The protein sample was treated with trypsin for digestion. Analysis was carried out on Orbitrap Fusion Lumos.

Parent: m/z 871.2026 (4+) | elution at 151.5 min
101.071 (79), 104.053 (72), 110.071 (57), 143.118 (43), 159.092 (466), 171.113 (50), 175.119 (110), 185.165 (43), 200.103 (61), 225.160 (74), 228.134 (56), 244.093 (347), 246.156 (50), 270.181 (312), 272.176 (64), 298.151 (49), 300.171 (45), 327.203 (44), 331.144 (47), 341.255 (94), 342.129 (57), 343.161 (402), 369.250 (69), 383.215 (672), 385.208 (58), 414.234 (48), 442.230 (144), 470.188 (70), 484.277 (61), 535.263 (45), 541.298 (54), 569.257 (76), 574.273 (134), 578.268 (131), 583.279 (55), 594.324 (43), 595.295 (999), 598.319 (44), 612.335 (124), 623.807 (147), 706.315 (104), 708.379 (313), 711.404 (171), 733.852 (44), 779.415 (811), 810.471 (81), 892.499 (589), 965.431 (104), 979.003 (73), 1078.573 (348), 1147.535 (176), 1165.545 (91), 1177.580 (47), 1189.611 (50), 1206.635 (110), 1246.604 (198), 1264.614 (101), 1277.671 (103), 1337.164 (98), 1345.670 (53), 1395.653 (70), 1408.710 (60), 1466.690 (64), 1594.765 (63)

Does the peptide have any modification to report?
Nope.

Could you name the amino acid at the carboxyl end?
Arginine, written R.

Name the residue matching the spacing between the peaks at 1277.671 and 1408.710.
The residue matching the gap of 131.039 is methionine (M), residue mass 131.040.

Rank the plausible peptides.
* VGIVDQVVPEDQVHSTALSVMAQWLAIPDHAR - 0.99

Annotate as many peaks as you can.
ion	m/z
immonium Q	101.071
immonium M	104.053
immonium H	110.071
internal GI-CO	143.118
immonium W	159.092
internal GI	171.113
y1	175.119
internal AQ	200.103
internal QV	228.134
internal DQ	244.093
y2	246.156
b3	270.181
internal WL-CO	272.176
y5^2+	298.151
internal WL	300.171
internal QVV	327.203
internal MAQ	331.144
a4	341.255
internal PED	342.129
internal VDQ	343.161
b4	369.250
y3	383.215
internal GIVD	385.208
internal VDQV	442.230
internal PEDQ	470.188
b5	484.277
internal PEDQV	569.257
y5-NH3	578.268
b6-H2O	594.324
y5	595.295
b6	612.335
internal PEDQVH	706.315
y6	708.379
b7	711.404
y7	779.415
b8	810.471
y8	892.499
b19-H2O^2+	979.003
y9	1078.573
y10-NH3	1189.611
y10	1206.635
y11	1277.671
y12	1408.710

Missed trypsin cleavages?
Zero.